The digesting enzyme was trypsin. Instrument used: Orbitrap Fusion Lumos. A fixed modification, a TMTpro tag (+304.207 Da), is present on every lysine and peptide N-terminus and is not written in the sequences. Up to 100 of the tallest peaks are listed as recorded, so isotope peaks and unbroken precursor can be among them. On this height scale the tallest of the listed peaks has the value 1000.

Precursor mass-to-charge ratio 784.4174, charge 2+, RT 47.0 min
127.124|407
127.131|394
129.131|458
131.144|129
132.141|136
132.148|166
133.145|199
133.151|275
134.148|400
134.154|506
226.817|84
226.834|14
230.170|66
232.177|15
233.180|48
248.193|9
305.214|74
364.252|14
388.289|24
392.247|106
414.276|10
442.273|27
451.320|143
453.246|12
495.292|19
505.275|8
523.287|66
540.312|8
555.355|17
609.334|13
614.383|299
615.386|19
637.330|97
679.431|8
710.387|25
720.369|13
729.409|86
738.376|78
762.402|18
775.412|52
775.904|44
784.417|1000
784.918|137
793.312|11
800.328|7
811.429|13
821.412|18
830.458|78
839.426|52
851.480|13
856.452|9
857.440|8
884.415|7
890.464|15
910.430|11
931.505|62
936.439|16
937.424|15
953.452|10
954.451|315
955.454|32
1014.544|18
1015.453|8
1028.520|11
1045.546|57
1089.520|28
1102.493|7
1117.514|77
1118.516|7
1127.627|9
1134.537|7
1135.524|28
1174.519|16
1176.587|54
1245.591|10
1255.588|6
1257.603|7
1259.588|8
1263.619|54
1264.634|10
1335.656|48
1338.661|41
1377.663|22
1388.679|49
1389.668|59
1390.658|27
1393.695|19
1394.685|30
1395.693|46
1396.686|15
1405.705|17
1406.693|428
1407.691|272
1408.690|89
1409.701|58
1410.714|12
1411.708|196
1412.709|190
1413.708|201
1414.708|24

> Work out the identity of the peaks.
[(451.320, "y(1)"), (614.383, "y(2)"), (729.409, "y(3)"), (830.458, "y(4)"), (931.505, "y(5)"), (1045.546, "y(6)"), (1176.587, "y(7)"), (392.247, "b(1)"), (523.287, "b(2)"), (637.330, "b(3)"), (738.376, "b(4)"), (839.426, "b(5)"), (954.451, "b(6)"), (1117.514, "b(7)"), (1028.520, "y(6)-NH3"), (505.275, "b(2)-H2O"), (720.369, "b(4)-H2O"), (821.412, "b(5)-H2O"), (936.439, "b(6)-H2O"), (937.424, "b(6)-NH3"), (364.252, "a(1)"), (495.292, "a(2)"), (609.334, "a(3)"), (710.387, "a(4)"), (811.429, "a(5)"), (1089.520, "a(7)"), (775.412, "precursor-H2O²⁺"), (784.417, "precursor²⁺"), (305.214, "whole tag"), (127.124, "tag reporter"), (127.131, "tag reporter"), (129.131, "tag reporter"), (131.144, "tag reporter"), (132.141, "tag reporter"), (132.148, "tag reporter"), (133.145, "tag reporter"), (133.151, "tag reporter"), (134.148, "tag reporter"), (134.154, "tag reporter"), (615.386, "y(2)+i"), (784.918, "precursor²⁺+i"), (955.454, "b(6)+i"), (1118.516, "b(7)+i")]

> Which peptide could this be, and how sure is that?
- SMNTTDYK - 99%

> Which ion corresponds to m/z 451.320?
What appears at m/z 451.320 is y(1), namely the last residue (K), charge 1+.

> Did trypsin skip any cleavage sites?
Zero.